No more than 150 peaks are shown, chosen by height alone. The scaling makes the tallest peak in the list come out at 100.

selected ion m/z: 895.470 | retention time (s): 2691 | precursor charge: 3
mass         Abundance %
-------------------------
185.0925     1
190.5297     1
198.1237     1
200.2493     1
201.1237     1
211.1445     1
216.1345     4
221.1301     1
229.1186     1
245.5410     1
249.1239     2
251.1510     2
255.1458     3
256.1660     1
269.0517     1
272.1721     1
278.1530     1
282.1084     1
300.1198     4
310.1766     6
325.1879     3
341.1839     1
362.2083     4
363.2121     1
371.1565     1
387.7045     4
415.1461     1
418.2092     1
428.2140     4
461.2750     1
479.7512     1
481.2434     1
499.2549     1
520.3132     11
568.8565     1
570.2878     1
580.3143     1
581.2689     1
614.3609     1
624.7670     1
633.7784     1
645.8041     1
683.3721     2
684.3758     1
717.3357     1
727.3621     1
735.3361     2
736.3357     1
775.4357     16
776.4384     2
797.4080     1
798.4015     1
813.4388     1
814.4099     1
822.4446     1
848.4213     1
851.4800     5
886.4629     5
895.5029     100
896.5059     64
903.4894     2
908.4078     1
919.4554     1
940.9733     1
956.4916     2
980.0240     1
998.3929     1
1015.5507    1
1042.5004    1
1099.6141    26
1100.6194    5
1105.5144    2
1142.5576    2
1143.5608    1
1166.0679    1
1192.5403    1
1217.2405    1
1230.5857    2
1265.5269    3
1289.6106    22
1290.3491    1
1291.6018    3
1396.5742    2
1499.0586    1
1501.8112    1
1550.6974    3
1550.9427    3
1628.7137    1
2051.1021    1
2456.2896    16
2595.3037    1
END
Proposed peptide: IDPSDKAALMAAGESKPVQPSAPIYK
Confidence in the match: probable, 90%
Mods: none
Calculated mass: 2683.3891 Da
Cleavages seen: 9 of 25
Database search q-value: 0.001
Order not shown by the fragments: I1-D2, P3-A7, L9-S15, P17-V18, P20-A22, P23-I24, Y25-K26
Fragment assignments: 185.09 int(PS); 198.12 int(SK-H2O); 201.12 a2; 211.14 int(PI); 216.13 int(SK); 229.12 b2; 256.17 int(AAL); 282.11 int(DPS-H2O); 300.12 int(DPS); 310.18 y2; 325.19 int(PVQ); 415.15 int(DPSD); 428.21 int(PSDK); 499.25 int(PSDKA); 520.31 y4; 570.29 int(PSDKAA); 614.36 y11^2; 727.36 b7; 775.44 y7; 776.44 y7 iso1; 798.40 b8; 813.44 y16-NH3^2; 886.46 y8-NH3; 903.49 y8; 1099.61 y10; 1100.62 y10 iso1; 2456.29 y24

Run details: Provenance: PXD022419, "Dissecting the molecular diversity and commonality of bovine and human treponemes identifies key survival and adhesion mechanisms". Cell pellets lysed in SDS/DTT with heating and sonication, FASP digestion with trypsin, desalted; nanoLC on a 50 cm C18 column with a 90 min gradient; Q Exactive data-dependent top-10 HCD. enzyme=trypsin. Recorded on Q Exactive.